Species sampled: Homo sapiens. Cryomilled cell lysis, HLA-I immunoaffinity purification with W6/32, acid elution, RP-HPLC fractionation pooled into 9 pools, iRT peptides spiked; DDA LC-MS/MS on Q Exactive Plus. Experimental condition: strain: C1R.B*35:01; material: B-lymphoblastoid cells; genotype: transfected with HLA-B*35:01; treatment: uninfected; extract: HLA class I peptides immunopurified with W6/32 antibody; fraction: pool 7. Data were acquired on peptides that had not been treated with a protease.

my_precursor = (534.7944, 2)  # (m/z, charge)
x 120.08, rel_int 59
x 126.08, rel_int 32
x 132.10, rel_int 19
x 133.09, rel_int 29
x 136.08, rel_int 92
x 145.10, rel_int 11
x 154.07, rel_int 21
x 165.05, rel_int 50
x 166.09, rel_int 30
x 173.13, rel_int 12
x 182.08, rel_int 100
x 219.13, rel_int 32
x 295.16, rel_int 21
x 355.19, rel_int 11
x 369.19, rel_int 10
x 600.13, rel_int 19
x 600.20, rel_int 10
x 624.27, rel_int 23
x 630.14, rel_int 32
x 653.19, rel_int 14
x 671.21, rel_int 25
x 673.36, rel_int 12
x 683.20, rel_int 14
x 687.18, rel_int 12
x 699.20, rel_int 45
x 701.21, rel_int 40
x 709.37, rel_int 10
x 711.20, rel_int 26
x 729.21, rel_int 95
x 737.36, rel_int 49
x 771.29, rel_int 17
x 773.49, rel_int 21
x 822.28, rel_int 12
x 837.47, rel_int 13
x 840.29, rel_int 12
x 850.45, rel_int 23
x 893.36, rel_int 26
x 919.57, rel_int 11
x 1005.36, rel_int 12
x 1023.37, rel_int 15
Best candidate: M[Oxidation]PIHELLSL
Match confidence: strong, 90%
Theoretical neutral mass: 1067.5685 Da
Precursor error: +5.4 ppm
Matched intensity: 16%
Species: Homo sapiens
Neutral mass: 1067.574 Da
Peak labels:
y1	132.10
y2	219.13
b5	624.27
b6	737.36
b6²⁺	369.19
b7	850.45
b6-CH4SO	673.36
a6	709.37